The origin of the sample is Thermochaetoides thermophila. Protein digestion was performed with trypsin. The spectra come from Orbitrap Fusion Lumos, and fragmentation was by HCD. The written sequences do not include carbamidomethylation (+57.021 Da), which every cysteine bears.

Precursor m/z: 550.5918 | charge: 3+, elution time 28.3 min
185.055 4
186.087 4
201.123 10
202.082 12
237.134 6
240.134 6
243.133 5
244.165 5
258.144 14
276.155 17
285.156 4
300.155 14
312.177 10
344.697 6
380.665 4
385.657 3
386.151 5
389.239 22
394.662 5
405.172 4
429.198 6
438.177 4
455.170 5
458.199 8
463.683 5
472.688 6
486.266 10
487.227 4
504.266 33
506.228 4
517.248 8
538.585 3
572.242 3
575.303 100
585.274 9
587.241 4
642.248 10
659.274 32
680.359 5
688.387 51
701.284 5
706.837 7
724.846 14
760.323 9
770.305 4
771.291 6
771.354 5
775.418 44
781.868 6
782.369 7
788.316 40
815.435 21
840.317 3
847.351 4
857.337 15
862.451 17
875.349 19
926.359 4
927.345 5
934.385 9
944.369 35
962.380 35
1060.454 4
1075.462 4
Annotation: 276.155 (y2+ +EK) | 389.239 (y3+ +L) | 504.266 (y4+ +D) | 575.303 (y5+ +A) | 688.387 (y6+ +L) | 344.697 (y6++) | 775.418 (y7+ +S) | 862.451 (y8+ +S) | 724.846 (y13++) | 781.868 (y14++ +N) | 202.082 (b2+ +SN) | 487.227 (b4+ +ER) | 659.274 (b6+ +GD) | 788.316 (b7+ +E) | 394.662 (b7++) | 875.349 (b8+ +S) | 438.177 (b8++) | 962.380 (b9+ +S) | 1075.462 (b10+ +L) | 258.144 (y2-H2O+) | 185.055 (b2-NH3+) | 642.248 (b6-NH3+) | 770.305 (b7-H2O+) | 771.291 (b7-NH3+) | 385.657 (b7-H2O++) | 386.151 (b7-NH3++) | 857.337 (b8-H2O+) | 944.369 (b9-H2O+) | 472.688 (b9-H2O++) | 760.323 (a7+) | 847.351 (a8+) | 934.385 (a9+) | 201.123 (SL internal) | 243.133 (LE internal) | 300.155 (LAD internal) | 429.198 (ADLE internal) | 458.199 (ERGD internal) | 782.369 (y14++ isotope)
Candidate: SNERGDESSLADLEK
Posterior probability: 0.99
Could also be: -
Modifications: none
Elemental formula: C65H108N20O30
Theoretical neutral mass: 1648.7540 Da
Matched intensity: 81%
Backbone bonds with an ion: 11 of 14
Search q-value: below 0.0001
Source protein: Serine-threonine rich protein (CTHT_0037230, G0S7W5)
Location: 318-332